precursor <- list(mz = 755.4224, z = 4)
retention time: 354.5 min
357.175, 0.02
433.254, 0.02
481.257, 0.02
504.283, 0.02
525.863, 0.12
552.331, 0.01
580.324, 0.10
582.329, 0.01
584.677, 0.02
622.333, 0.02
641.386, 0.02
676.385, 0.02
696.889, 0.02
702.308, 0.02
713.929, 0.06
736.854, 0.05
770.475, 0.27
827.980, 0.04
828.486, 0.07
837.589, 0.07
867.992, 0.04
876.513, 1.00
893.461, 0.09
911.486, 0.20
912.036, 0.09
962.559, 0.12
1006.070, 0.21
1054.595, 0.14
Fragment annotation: y7 (837.589), y9(2+) (525.863), y12(2+) (713.929), y13(2+) (770.475), y14(2+) (827.980), y14(3+) (552.331), y15(2+) (876.513), y15(3+) (584.677), y16(2+) (912.036), y17(2+) (962.559), y18(2+) (1006.070), y19(2+) (1054.595), b4 (481.257), b5 (580.324), b8 (911.486), y15-NH3(2+) (867.992), b8-H2O (893.461), int(PSTA) (357.175), int(PHVV) (433.254), int(PDLFND) (702.308), y14(2+)+i (828.486)
Interpretation: FPHVVPFSPSTAPDLFNDGRPLLILLR (90%)
Chemical formula: C143H220N36O36 | Matched intensity: 95% | Bonds covered: 12 of 26

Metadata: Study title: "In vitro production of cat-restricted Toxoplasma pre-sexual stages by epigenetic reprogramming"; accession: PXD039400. Species in the dataset: Homo sapiens and Toxoplasma gondii RH. Sample details: strain: RH AP2XII-1 mAID / AP2XI-2 mAID; material: infected human foreskin fibroblast cells; genotype: AP2XII-1 and AP2XI-2 conditional double knockdown (auxin-inducible degron); treatment: indole-3-acetic acid (AP2 depletion); time: 48 h; medium: DMEM with 10% fetal bovine serum. The sample was digested using trypsin. Measurements were performed with Q Exactive HF as the instrument.